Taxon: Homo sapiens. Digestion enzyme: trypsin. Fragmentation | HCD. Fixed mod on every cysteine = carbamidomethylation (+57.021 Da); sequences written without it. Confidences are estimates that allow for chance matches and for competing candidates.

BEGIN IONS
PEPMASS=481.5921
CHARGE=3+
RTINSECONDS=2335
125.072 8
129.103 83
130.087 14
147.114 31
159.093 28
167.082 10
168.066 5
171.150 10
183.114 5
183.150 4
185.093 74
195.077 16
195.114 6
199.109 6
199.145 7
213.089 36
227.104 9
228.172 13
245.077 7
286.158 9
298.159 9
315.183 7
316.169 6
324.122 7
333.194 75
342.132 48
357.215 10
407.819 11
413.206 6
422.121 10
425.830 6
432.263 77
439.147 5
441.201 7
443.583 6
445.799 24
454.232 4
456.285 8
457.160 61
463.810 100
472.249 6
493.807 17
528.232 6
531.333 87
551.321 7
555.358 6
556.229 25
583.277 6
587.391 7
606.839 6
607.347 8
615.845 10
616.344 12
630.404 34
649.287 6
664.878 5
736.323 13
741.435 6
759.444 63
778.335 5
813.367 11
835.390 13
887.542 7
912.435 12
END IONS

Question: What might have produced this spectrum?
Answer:
#1 DPEDVKEVVVWK, 98%

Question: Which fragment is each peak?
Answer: 147.11 [y1] | 333.19 [y2] | 432.26 [y3] | 531.33 [y4] | 630.40 [y5] | 759.44 [y6] | 887.54 [y7] | 493.81 [y8++] | 551.32 [y9++] | 615.85 [y10++] | 213.09 [b2] | 342.13 [b3] | 457.16 [b4] | 556.23 [b5] | 813.37 [b7] | 912.44 [b8] | 129.10 [y1-H2O] | 130.09 [y1-NH3] | 315.18 [y2-H2O] | 316.17 [y2-NH3] | 741.44 [y6-H2O] | 606.84 [y10-H2O++] | 195.08 [b2-H2O] | 324.12 [b3-H2O] | 439.15 [b4-H2O] | 185.09 [a2] | 528.23 [a5] | 171.15 [internal VV-CO] | 199.11 [internal PE-CO] | 199.15 [internal VV] | 227.10 [internal PE] | 228.17 [internal VK] | 245.08 [internal ED] | 286.16 [internal VW] | 357.22 [internal VKE] | 441.20 [internal PEDV] | 456.29 [internal VKEV] | 159.09 [imm(W)] | 607.35 [y10-H2O++ iso1] | 616.34 [y10++ iso1]